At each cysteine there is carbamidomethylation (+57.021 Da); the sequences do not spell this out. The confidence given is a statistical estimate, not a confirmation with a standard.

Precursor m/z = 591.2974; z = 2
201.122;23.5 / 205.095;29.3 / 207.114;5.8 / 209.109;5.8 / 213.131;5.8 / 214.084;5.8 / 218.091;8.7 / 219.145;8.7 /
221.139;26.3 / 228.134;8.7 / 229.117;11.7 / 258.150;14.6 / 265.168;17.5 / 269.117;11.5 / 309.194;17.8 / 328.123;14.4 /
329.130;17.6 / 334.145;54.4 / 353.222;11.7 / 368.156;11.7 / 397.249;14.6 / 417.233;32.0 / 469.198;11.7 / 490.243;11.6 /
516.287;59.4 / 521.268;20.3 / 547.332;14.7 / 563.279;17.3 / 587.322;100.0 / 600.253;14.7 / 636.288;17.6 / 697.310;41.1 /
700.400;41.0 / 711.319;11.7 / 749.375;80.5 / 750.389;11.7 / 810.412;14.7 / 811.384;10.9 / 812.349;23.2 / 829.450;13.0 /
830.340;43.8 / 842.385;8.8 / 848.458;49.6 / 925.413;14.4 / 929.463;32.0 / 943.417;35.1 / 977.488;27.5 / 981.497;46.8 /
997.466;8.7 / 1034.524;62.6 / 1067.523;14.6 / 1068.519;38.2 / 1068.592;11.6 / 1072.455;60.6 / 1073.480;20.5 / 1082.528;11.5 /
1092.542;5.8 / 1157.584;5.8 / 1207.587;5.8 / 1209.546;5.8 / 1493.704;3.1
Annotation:
* 205.095 = b2
* 334.145 = b3
* 521.268 = y4
* 636.288 = y5
* 749.375 = y6
* 848.458 = y7
* 977.488 = y8
* 1034.524 = y9
Peptide matches:
- FGEVLDCTIK	99%
Modified residues: only the fixed ones
Calculated mass: 1180.5798 Da
Precursor error: +0.4 ppm
Intensity explained: 25%
Bond coverage: 6 of 9
Measured neutral mass: 1180.580 Da
Order not shown by the fragments: C7-K10

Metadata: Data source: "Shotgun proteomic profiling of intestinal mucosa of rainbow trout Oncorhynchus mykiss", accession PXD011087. The biological material was derived from Oncorhynchus mykiss. Enzymatic digestion was performed using trypsin. Tandem mass spectra were obtained on TripleTOF 5600.